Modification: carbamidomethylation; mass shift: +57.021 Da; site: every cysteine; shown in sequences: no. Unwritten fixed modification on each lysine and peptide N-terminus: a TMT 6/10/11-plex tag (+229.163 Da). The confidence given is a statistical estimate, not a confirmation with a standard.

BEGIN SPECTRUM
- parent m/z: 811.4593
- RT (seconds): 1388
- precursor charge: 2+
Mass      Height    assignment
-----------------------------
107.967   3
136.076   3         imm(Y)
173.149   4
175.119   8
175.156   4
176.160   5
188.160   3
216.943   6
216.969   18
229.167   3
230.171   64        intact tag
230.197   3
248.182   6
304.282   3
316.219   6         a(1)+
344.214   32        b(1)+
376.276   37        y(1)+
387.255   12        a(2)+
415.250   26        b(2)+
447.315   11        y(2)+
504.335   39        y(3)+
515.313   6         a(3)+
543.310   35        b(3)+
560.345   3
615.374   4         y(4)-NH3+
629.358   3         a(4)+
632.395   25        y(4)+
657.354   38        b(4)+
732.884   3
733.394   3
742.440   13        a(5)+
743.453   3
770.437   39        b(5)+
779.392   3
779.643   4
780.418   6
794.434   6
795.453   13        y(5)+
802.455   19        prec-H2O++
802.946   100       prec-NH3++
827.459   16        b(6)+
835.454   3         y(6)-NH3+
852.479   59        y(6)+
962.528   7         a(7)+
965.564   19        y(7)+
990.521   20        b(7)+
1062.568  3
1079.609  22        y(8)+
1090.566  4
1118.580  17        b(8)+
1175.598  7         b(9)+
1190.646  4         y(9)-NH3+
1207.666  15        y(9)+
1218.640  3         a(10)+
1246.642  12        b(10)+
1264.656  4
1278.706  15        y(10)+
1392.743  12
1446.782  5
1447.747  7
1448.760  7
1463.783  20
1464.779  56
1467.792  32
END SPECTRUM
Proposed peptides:
1. NAQNLGYQGAK - near certain
Formula: C65[13C]8H118N18[15N]2O21; From protein: Protein-glucosylgalactosylhydroxylysine glucosidase (Pgghg, A6HXL9); Taxon: Rattus norvegicus; Precursor neutral mass: 1620.904 Da; Stretches of unproven order: none

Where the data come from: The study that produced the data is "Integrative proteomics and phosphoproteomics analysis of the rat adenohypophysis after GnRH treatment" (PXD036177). Biological source: Rattus norvegicus. Sample conditions: material: adenohypophysis; multiplexed conditions: negative control and GnRH (gonadorelin) treated. Enzyme used for proteolysis: trypsin. Recorded with HCD fragmentation (instrument: Q Exactive HF).